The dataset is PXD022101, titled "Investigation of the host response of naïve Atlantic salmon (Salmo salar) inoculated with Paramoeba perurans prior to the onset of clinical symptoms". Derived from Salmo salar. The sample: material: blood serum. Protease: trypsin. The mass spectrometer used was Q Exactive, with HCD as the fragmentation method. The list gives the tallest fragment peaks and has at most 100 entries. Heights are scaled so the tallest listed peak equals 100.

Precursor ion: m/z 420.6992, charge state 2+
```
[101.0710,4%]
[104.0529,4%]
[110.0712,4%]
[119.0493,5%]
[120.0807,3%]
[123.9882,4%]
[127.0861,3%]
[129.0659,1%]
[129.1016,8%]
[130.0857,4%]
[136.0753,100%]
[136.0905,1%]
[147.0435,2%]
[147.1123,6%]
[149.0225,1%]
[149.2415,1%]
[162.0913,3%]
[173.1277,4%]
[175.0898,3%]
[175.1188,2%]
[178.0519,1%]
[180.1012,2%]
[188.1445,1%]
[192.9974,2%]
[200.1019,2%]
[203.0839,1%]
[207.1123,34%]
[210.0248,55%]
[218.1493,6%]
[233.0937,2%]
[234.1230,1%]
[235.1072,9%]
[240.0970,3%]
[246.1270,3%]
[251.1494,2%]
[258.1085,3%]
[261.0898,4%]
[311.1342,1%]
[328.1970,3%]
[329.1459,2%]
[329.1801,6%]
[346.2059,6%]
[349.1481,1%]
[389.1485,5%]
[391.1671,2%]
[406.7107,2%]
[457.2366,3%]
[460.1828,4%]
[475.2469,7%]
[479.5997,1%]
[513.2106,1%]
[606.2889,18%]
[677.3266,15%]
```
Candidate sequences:
- YAMEQAK (high)
PTMs: none; Calculated mass: 839.3847 Da; Bond coverage: 6 of 6; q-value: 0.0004; Protein's organism: Salmo salar
Labelled peaks:
* 101.0710 = imm(Q)
* 104.0529 = imm(M)
* 129.1016 = y1-H2O
* 130.0857 = y1-NH3
* 136.0753 = imm(Y)
* 147.1123 = y1
* 175.0898 = int(AM-CO)
* 200.1019 = int(QA)
* 203.0839 = int(AM)
* 207.1123 = a2
* 218.1493 = y2
* 233.0937 = int(ME-CO)
* 235.1072 = b2
* 240.0970 = int(EQ-H2O)
* 258.1085 = int(EQ)
* 261.0898 = int(ME)
* 311.1342 = int(EQA-H2O)
* 328.1970 = y3-H2O
* 329.1459 = int(EQA)
* 329.1801 = y3-NH3
* 346.2059 = y3
* 389.1485 = int(MEQ)
* 457.2366 = y4-H2O
* 460.1828 = int(AMEQ)
* 475.2469 = y4
* 606.2889 = y5
* 677.3266 = y6